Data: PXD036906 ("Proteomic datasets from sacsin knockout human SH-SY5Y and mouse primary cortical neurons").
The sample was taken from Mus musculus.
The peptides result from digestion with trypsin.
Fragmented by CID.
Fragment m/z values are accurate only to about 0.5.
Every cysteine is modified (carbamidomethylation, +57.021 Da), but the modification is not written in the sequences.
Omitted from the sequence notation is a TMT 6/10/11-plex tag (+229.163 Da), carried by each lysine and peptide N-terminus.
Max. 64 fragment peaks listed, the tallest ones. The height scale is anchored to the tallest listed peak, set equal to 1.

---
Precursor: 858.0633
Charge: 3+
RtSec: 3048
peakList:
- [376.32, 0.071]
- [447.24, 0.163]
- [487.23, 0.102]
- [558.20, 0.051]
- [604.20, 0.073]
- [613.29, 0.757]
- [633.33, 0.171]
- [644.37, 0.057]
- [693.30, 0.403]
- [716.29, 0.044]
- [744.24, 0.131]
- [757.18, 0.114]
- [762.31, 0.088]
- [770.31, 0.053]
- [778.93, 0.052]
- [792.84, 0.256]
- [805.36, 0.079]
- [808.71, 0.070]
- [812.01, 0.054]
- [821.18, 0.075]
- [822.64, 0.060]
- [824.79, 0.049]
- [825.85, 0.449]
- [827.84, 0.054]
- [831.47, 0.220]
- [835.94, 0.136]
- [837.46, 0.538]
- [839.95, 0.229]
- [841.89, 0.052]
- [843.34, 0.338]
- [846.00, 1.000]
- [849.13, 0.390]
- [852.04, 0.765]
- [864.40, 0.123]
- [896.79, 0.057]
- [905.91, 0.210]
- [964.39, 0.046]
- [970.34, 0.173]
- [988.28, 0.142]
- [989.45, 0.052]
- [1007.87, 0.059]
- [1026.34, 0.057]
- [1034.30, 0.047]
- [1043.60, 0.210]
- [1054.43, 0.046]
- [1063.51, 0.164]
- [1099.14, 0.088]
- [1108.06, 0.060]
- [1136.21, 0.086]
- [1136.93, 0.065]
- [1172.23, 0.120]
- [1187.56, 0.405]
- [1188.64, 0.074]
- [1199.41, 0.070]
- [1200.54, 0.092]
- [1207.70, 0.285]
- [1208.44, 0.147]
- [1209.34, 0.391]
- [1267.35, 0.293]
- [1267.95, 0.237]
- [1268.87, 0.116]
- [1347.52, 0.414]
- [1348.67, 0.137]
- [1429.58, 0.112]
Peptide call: AGEASAESTGAADGAAPEEGEAK with a calcium ion in place of two protons (+37.947 Da); the site is not settled (highly likely)
From protein: Brain acid soluble protein 1 (Basp1, Q91XV3) | Location: 124-146 | Organism: Mus musculus | Precursor neutral mass: 2571.168 Da
Peaks accounted for: 852.04 prec-18^3, 1187.56 y10, 693.30 b13^2, 792.84 b16^2, 905.91 b18^2, 1043.60 y20^2, 970.34 b19^2 or y7-18, 633.33 y4, 1063.51 b21^2, 447.24 y2, 988.28 y7, 744.24 y5-18, 864.40 y16^2, 757.18 b15^2, 487.23 b3, 762.31 y5, 1099.14 b22^2 or y21-18^2, 1136.21 y22^2, 821.18 y15^2, 1188.64 y10 M+1, 376.32 y1, 1108.06 y21^2, 1007.87 y19^2, 896.79 b18-18^2, 812.01 y15-18^2, 770.31 y14^2, 989.45 y7 M+1, 1054.43 b21-18^2, 964.39 y18^2, 716.29 b6